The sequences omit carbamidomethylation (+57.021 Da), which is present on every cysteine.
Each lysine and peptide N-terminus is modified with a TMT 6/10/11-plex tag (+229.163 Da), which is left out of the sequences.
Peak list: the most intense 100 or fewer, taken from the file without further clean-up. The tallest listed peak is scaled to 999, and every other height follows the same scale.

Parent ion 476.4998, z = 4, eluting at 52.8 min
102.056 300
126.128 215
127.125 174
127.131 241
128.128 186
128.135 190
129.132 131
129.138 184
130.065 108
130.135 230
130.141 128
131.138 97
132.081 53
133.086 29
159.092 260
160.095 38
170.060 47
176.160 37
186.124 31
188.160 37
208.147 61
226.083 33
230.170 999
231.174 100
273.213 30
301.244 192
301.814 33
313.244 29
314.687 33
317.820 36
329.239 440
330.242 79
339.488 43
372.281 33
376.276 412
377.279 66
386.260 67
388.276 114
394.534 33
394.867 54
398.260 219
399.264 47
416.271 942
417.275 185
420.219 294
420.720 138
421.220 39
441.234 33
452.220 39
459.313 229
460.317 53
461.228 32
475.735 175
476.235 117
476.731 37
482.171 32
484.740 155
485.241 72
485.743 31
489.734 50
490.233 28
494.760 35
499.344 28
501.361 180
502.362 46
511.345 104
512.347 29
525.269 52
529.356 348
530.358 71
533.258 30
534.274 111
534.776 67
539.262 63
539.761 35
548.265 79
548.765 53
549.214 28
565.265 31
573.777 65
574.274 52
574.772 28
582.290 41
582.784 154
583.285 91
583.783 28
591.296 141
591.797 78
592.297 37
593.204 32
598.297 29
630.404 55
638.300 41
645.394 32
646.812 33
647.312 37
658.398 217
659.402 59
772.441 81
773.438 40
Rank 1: VSLENVEGVWM[+15.9949]K with a calcium ion in place of two protons (+37.947 Da); the site is not settled
Est. probability: 0.70
Other candidates: VSLENVEGVW[+15.9949]MK plus a calcium ion in place of two protons (+37.947 Da), site not determined (confidence 0.15)
These differ only in where the modification sits.
From protein: Titin (Ttn, A2ASS6) | Neutral mass: 1901.970 Da
Peak identities (top candidate): imm(E) 102.056, reporter ion 126.128, reporter ion 127.125, reporter ion 127.131, reporter ion 128.128, reporter ion 128.135, reporter ion 129.132, reporter ion 129.138, reporter ion 130.135, reporter ion 130.141, reporter ion 131.138, imm(W) 159.092, imm(W) M+1 160.095, whole tag 230.170, whole tag M+1 231.174, a1 301.244, b1 329.239, b1 M+1 330.242, y1 376.276, y1 M+1 377.279, a2 388.276, b2-H2O 398.260, b2-H2O M+1 399.264, b2 416.271, b2 M+1 417.275, y2-CH4SO 459.313, y2-CH4SO M+1 460.317, a3 501.361, a3 M+1 502.362, b3-H2O 511.345, b3-H2O M+1 512.347, b3 529.356, b3 M+1 530.358, a4 630.404, y3-CH4SO 645.394, b4 658.398, b4 M+1 659.402, b5 772.441, b5 M+1 773.438

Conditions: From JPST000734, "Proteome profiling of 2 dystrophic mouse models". The sample under study is from Mus musculus. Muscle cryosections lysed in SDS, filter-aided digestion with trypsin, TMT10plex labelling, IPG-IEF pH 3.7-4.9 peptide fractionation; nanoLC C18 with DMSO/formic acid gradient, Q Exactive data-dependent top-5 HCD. Experimental condition: strain: C57BL/6 background; material: tibialis anterior muscle; health: mixed: healthy and Duchenne muscular dystrophy models; time: 80 weeks of age; multiplexed genotypes: wild type, mdx, mdx52 (3 mice each); fraction: IEF fraction 51. Enzyme used for proteolysis: trypsin. Tandem mass spectra were obtained on Q Exactive by means of HCD fragmentation.